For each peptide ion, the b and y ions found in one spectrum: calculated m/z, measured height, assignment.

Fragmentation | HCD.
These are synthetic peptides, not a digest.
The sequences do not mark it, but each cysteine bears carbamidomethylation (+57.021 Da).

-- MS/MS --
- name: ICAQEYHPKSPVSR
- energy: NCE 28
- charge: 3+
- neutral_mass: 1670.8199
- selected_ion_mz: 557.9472
1. 274.122|18% b2
2. 345.159|3% b3
3. 385.730|7% y7(2+)
4. 454.259|4% y8(2+)
5. 458.272|3% y4
6. 535.791|7% y9(2+)
7. 545.304|4% y5
8. 600.312|8% y10(2+)
9. 664.341|16% y11(2+)
10. 673.399|2% y6
11. 699.860|100% y12(2+)
12. 770.452|20% y7
13. 779.875|64% y13(2+)
14. 907.511|3% y8
15. 1070.574|1% y9

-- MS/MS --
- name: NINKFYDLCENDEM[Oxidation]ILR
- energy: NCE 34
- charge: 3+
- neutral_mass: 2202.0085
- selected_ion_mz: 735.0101
1. 175.119|100% y1
2. 228.134|64% b2
3. 288.203|62% y2
4. 342.177|23% b3
5. 401.287|41% y3
6. 448.219|8% b7(2+)
7. 453.721|2% y7(2+)
8. 470.272|14% b4
9. 548.323|28% y4
10. 598.258|4% y9(2+)
11. 617.341|36% b5
12. 677.365|44% y5
13. 780.404|25% b6
14. 792.392|49% y6
15. 895.431|78% b7
16. 906.435|69% y7
17. 931.427|2% y14(2+)
18. 988.448|2% y15(2+)
19. 1008.515|18% b8
20. 1035.478|48% y8
21. 1168.546|3% b9
22. 1195.508|23% y9
23. 1308.592|8% y10
24. 1423.619|4% y11
25. 1586.682|5% y12

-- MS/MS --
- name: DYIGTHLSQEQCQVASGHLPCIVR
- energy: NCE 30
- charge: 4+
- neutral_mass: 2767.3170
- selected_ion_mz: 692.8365
1. 175.119|13% y1
2. 274.187|2% y2
3. 279.098|57% b2
4. 322.681|3% y5(2+)
5. 392.182|4% b3
6. 447.753|8% y7(2+)
7. 476.263|6% y8(2+)
8. 499.587|6% y13(3+)
9. 519.779|13% y9(2+)
10. 555.298|51% y10(2+)
11. 572.767|4% b10(2+)
12. 604.832|32% y11(2+)
13. 644.355|100% y5
14. 668.861|13% y12(2+)
15. 687.310|3% b6
16. 716.812|7% b12(2+)
17. 740.365|14% y19(3+)
18. 748.877|42% y13(2+)
19. 757.439|27% y6
20. 774.048|8% y20(3+)
21. 793.055|48% y21(3+)
22. 800.394|7% b7
23. 812.906|9% y14(2+)
24. 830.750|46% y22(3+)
25. 877.427|12% y15(2+)
26. 887.426|9% b8
27. 894.498|11% y7
28. 951.519|15% y8
29. 984.973|29% y17(2+)
30. 1015.484|8% b9
31. 1038.551|28% y9
32. 1041.515|15% y18(2+)
33. 1109.588|29% y10
34. 1144.527|14% b10
35. 1208.657|6% y11
36. 1272.585|11% b11

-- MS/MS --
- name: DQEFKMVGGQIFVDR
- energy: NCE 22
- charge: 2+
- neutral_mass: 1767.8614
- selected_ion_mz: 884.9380
1. 698.874|67% y12(2+)
2. 827.424|100% y14(2+)
3. 878.408|67% b7
4. 891.468|100% y8
5. 990.537|33% y9
6. 1121.577|67% y10

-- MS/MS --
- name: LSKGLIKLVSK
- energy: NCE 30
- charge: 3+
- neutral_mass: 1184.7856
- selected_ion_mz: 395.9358
1. 147.113|19% y1
2. 201.123|13% b2
3. 223.652|2% y4(2+)
4. 234.145|57% y2
5. 287.700|8% y5(2+)
6. 329.218|3% b3
7. 333.213|29% y3
8. 344.242|4% y6(2+)
9. 370.755|3% b7(2+)
10. 386.240|12% b4
11. 427.297|3% b8(2+)
12. 429.295|20% y8(2+)
13. 446.297|36% y4
14. 476.831|2% b9(2+)
15. 493.342|32% y9(2+)
16. 499.324|25% b5
17. 520.347|2% b10(2+)
18. 536.858|100% y10(2+)
19. 574.392|27% y5
20. 612.408|11% b6
21. 687.476|14% y6
22. 740.503|8% b7
23. 800.560|4% y7
24. 857.582|44% y8

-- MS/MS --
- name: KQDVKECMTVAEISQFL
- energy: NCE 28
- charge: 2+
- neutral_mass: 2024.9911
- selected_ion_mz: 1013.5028
1. 132.102|11% y1
2. 279.170|56% y2
3. 372.188|33% b3
4. 407.229|20% y3
5. 471.256|31% b4
6. 494.261|36% y4
7. 599.351|19% b5
8. 607.345|17% y5
9. 610.294|10% b10(2+)
10. 645.813|18% b11(2+)
11. 710.334|79% b12(2+)
12. 728.394|9% b6
13. 736.388|9% y6
14. 766.876|89% b13(2+)
15. 807.425|19% y7
16. 810.392|46% b14(2+)
17. 874.421|93% b15(2+)
18. 888.424|12% b7
19. 947.956|100% b16(2+)
20. 949.455|10% y16(2+)
21. 1019.465|18% b8
22. 1120.513|24% b9
23. 1219.581|29% b10
24. 1290.618|24% b11
25. 1419.661|21% b12
26. 1532.745|21% b13

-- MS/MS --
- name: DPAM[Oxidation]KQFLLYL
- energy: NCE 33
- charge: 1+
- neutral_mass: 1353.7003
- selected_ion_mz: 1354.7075
1. 213.087|15% b2
2. 284.124|70% b3
3. 431.159|100% b4
4. 559.254|41% b5
5. 687.313|67% b6
6. 834.381|60% b7
7. 924.555|21% y7
8. 947.466|54% b8
9. 1060.550|50% b9
10. 1071.591|4% y8
11. 1223.613|21% b10
12. 1239.681|15% y10

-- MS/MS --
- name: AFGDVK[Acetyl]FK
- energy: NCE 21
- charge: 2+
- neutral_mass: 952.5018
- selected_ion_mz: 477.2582
1. 147.113|2% y1
2. 219.113|31% b2
3. 276.134|3% b3
4. 294.181|3% y2
5. 391.161|3% b4
6. 441.740|22% y7(2+)
7. 464.287|5% y3
8. 490.230|1% b5
9. 563.355|7% y4
10. 678.382|6% y5
11. 735.404|100% y6
12. 882.472|3% y7

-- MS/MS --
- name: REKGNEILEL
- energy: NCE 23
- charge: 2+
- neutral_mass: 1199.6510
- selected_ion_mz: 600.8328
1. 132.102|2% y1
2. 261.145|12% y2
3. 286.151|2% b2
4. 357.680|2% b6(2+)
5. 374.229|12% y3
6. 414.222|21% b7(2+)
7. 470.764|41% b8(2+)
8. 471.267|12% b4
9. 487.313|2% y4
10. 535.285|100% b9(2+)
11. 585.310|2% b5
12. 714.353|6% b6
13. 827.437|22% b7
14. 940.521|22% b8
15. 1069.564|2% b9

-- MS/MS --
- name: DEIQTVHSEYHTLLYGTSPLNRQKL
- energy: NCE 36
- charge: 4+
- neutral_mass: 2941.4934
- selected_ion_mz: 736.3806
1. 132.102|7% y1
2. 245.077|100% b2
3. 260.197|8% y2
4. 358.161|15% b3
5. 386.245|1% y6(2+)
6. 434.772|33% y7(2+)
7. 478.288|11% y8(2+)
8. 486.219|4% b4
9. 520.238|2% b9(2+)
10. 528.812|2% y9(2+)
11. 544.357|4% y4
12. 557.322|7% y10(2+)
13. 580.997|2% y15(3+)
14. 587.267|5% b5
15. 638.854|14% y11(2+)
16. 658.399|21% y5
17. 670.299|5% b11(2+)
18. 686.336|3% b6
19. 695.396|7% y12(2+)
20. 720.823|15% b12(2+)
21. 751.938|4% y13(2+)
22. 753.062|3% y19(3+)
23. 771.484|12% y6
24. 777.365|8% b13(2+)
25. 802.462|4% y14(2+)
26. 819.768|2% y21(3+)
27. 823.394|3% b7
28. 833.907|9% b14(2+)
29. 868.536|44% y7
30. 955.568|11% y8
31. 1039.469|4% b9
32. 1056.616|5% y9
33. 1060.560|3% y18(2+)
34. 1113.637|17% y10
35. 1129.090|2% y19(2+)
36. 1202.532|4% b10
37. 1276.701|9% y11
38. 1389.785|2% y12